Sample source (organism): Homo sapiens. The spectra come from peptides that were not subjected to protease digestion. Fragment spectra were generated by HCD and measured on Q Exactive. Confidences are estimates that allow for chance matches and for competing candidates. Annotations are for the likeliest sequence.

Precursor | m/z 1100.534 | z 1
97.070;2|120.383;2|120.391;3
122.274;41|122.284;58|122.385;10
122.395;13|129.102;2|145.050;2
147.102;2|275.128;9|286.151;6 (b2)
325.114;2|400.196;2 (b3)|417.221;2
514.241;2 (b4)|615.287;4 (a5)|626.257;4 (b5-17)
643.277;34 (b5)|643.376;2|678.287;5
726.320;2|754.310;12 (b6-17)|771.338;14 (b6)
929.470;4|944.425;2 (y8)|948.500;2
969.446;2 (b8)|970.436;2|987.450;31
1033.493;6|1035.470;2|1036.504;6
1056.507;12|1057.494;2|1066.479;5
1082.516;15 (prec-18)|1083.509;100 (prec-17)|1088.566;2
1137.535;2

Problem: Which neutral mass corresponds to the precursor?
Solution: (m/z − 1.00728) × 1 = 1099.527 Da.

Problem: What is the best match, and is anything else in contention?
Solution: RENNEQPTL
How sure: 99%
Alternatives: none

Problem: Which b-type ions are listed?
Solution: b2, b3, b4, b5, b6 and b8.